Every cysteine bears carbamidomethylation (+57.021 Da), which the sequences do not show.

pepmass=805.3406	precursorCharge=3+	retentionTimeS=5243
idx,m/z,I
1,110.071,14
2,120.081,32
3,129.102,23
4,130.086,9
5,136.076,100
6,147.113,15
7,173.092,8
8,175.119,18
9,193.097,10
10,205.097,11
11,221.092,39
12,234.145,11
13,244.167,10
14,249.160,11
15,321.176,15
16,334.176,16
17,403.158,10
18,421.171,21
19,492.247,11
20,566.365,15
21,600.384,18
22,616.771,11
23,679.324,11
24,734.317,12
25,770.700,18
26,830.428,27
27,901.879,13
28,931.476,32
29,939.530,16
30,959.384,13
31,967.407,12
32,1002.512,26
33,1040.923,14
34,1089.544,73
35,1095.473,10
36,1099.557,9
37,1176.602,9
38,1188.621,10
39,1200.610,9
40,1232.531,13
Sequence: YGLYDFEYMHQCQGTAESSK 0.99
PTMs: only the fixed ones
Formula: C105H148N26O36S2
Error: +0.4 ppm
Intensity explained: 52%
Precursor neutral mass: 2413.000 Da
Peaks accounted for: imm Y 136.076; b2 221.092; imm F 120.081; y1-H2O 129.102; b3 334.176; y3 321.176; y1 147.113; y17++ 1040.923; imm H 110.071; y11 1232.531; y16++ 959.384; y15++ 901.879; y9 967.407; y11++ 616.771; y2 234.145; y7 679.324; y10 1095.473; a2 193.097; y1-NH3 130.086; int TA 173.092
Probable co-eluting peptide: FGTDVSATGNANLWR, charge 2, m/z 804.89; its peaks: y1 175.119; b2 205.097; b4 421.171; y7 830.428; y8 931.476; y9 1002.512; y10 1089.544

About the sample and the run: Sample: Tenebrio molitor. Conditions of this sample: material: ovary; time: 1 days post-eclosion. Enzyme: trypsin. Instrument = Q Exactive HF; fragmentation = HCD.